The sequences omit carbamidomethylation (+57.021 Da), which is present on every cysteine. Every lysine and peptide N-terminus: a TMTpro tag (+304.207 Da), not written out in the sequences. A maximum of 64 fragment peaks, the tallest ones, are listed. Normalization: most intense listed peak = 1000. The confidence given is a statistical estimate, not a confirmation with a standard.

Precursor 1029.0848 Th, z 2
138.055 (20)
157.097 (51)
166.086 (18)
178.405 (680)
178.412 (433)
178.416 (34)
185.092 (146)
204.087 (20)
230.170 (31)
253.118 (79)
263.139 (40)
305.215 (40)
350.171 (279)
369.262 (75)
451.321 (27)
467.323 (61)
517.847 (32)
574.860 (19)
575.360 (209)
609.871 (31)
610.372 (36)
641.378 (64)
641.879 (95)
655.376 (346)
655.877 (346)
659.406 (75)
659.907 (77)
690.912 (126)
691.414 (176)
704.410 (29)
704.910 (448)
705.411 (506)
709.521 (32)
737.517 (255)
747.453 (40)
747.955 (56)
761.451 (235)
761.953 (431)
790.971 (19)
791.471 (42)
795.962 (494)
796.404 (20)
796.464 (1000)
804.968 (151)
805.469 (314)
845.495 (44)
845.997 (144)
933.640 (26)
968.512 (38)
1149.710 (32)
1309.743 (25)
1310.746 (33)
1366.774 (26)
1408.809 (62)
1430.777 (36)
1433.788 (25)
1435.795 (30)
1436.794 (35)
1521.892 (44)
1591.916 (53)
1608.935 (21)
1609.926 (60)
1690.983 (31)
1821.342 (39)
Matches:
- KPVTDCVISVPSF: confident
Formula: C81[13C]14H155N17[15N]4O26S; Matched intensity: 51%; Bond coverage: 10 of 12; Protein match: Heat shock protein 105 kDa (HSPH1, Q92598); Measured neutral mass: 2056.155 Da
Matched peaks: 157.097 is int. PS-CO | 166.086 is y1 | 185.092 is int. PS | 253.118 is y2 | 305.215 is whole tag | 350.171 is y3 | 655.376 is b6++ | 655.877 is b6++ iso1 | 704.910 is b7++ | 705.411 is b7++ iso1 | 709.521 is a1 | 737.517 is b1 | 761.451 is b8++ | 761.953 is b8++ iso1 | 795.962 is b9-H2O++ | 804.968 is b9++ | 845.495 is b10-H2O++ | 845.997 is b10-NH3++ | 933.640 is b3 | 1149.710 is b5 | 1309.743 is b6 | 1310.746 is b6 iso1 | 1408.809 is b7 | 1521.892 is b8 | 1591.916 is b9-NH3 | 1608.935 is b9 | 1690.983 is b10-NH3

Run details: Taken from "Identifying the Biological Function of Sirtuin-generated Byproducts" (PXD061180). The sample comes from Homo sapiens. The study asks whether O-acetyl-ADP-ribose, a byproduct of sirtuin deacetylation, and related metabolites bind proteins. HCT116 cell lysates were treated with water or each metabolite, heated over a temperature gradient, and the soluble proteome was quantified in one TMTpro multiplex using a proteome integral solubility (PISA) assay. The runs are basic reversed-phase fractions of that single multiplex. Sample details: strain: HCT116; material: cell lysate; extract: soluble fraction after 48-58 °C heat gradient; multiplexed treatments: water control, O-acetyl-ADP-ribose, ADP-ribose, nicotinamide, NAD, AMP (1 mM each). Proteolysis: trypsin. Tandem mass spectra were obtained on Orbitrap Fusion Lumos by means of HCD fragmentation.